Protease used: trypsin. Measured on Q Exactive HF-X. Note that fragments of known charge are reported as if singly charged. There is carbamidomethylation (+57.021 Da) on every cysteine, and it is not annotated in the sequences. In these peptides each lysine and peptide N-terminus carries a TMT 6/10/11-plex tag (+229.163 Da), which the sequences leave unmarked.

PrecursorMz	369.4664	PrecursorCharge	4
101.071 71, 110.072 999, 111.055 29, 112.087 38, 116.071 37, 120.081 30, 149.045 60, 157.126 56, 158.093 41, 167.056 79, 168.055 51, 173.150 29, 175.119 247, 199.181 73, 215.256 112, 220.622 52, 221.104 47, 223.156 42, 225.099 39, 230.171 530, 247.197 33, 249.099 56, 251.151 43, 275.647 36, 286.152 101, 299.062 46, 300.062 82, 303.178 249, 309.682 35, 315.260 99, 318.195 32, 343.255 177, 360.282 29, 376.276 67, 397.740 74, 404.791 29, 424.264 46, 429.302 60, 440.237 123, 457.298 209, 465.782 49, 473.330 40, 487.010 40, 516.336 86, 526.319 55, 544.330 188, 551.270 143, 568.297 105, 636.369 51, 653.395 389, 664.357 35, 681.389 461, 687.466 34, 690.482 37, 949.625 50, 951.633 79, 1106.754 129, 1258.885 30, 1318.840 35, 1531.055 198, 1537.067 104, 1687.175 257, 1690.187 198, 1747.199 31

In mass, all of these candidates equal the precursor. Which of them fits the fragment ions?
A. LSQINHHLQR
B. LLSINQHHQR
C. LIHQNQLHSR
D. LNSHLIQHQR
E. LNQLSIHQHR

D, LNSHLIQHQR. The number of matched b and y ions is 3 for A, 5 for B, 2 for C, 10 for D and 5 for E.

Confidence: confident, 99%
Interpreted peaks: [(101.07, "Imm-Q"), (110.07, "Imm-H"), (112.09, "Imm-R-NH3"), (158.09, "y1-NH3"), (175.12, "y1"), (220.62, "y3++"), (223.16, "int HL-CO"), (225.10, "int SH"), (230.17, "whole tag"), (251.15, "int HL"), (286.15, "y2-NH3"), (303.18, "y2"), (315.26, "a1"), (343.26, "b1"), (397.74, "b5++"), (429.30, "a2"), (440.24, "y3"), (457.30, "b2"), (516.34, "a3"), (526.32, "b3-H2O"), (544.33, "b3"), (551.27, "y4-NH3"), (568.30, "y4"), (653.40, "a4"), (664.36, "b4-NH3"), (681.39, "b4")]